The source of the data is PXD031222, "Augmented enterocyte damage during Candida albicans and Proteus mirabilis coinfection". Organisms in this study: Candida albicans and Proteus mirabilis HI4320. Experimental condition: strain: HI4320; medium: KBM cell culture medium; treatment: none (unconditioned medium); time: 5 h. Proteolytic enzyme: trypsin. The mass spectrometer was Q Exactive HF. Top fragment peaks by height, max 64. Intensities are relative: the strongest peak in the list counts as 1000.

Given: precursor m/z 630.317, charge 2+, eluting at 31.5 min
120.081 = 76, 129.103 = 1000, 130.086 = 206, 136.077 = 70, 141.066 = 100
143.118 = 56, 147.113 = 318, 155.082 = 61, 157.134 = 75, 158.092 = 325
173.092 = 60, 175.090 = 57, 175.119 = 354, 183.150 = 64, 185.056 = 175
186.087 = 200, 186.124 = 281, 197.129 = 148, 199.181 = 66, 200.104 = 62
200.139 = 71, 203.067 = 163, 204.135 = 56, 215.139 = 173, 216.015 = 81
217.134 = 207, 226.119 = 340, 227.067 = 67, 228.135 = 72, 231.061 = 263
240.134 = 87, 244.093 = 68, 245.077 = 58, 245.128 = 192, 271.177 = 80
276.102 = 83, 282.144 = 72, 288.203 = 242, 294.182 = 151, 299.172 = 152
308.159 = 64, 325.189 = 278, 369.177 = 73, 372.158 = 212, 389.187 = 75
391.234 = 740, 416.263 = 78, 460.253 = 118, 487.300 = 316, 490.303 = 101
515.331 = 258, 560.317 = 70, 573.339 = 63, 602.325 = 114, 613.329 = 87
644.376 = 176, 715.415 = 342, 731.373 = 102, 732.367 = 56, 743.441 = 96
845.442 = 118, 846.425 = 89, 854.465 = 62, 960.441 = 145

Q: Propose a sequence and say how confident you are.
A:
1. DDEGKPQVPFK [almost certain]

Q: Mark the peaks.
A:
m/z 120.081: imm(F)
m/z 129.103: y1-H2O+
m/z 130.086: y1-NH3+
m/z 147.113: y1+
m/z 203.067: a2+
m/z 231.061: b2+
m/z 294.182: y2+
m/z 325.189: internal-PQV
m/z 391.234: y3+
m/z 490.303: y4+
m/z 715.415: y6+